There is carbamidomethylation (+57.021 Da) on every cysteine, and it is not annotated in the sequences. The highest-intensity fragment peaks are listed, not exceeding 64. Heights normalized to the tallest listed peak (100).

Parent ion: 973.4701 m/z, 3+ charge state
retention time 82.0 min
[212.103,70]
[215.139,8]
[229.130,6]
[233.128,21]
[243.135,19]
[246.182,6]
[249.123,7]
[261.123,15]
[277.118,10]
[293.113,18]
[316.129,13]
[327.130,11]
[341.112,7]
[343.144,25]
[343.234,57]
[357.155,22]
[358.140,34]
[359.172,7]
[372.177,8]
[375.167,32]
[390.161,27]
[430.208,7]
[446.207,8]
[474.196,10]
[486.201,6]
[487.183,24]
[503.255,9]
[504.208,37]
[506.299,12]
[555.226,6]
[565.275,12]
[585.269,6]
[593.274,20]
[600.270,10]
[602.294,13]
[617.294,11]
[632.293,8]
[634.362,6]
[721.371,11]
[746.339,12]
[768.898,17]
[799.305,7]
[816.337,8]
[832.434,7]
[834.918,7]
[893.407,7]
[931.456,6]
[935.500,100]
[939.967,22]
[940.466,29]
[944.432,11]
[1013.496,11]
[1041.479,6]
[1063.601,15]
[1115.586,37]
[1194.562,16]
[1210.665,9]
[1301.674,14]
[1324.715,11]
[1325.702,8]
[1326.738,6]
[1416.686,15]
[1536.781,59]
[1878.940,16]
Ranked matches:
#1 NPYEIEFFPNMPDNFKPGFGAYPVK (near certain)
Chemical formula: C140H192N30O37S | Theoretical neutral mass: 2917.3785 Da | Error: +3.4 ppm | Intensity explained: 79% | Bond coverage: 16 of 24 | Protein match: Uncharacterized protein (DPMN_108715, A0A9D4K9F4) | Residues: 378-402 | Organism: Dreissena polymorpha | Observed mass: 2917.388 Da
Labelled peaks: y2 at 246.18, y3 at 343.23, y4 at 506.30, y6 at 634.36, y9 at 935.50, y10 at 1063.60, y11 at 1210.67, y12 at 1324.72, y14 at 1536.78, y14^2+ at 768.90, y17 at 1878.94, y17^2+ at 939.97, y18^2+ at 1013.50, b2 at 212.10, b3 at 375.17, b4 at 504.21, b5 at 617.29, b6 at 746.34, b7 at 893.41, y17-NH3^2+ at 931.46, b3-H2O at 357.16, b3-NH3 at 358.14, b4-H2O at 486.20, b4-NH3 at 487.18, b5-NH3 at 600.27, int(EI-CO) at 215.14, int(PY-CO) at 233.13, int(EI) at 243.14, int(EF-CO) at 249.12, int(PY) at 261.12, int(EF) at 277.12, int(YE) at 293.11, int(PDN) at 327.13, int(PNM) at 343.14, int(FPN) at 359.17, int(EIE) at 372.18, int(PGFGA) at 430.21, int(PDNF) at 474.20, int(PYEI) at 503.26, int(PNMPD) at 555.23, int(PGFGAY) at 593.27, int(PDNFK) at 602.29, int(PYEIE) at 632.29, y17^2+ iso1 at 940.47

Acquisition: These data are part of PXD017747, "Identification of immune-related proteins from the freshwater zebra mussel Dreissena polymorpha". Sample source (organism): Dreissena polymorpha. Proteins were digested with trypsin. Spectra from Q Exactive HF.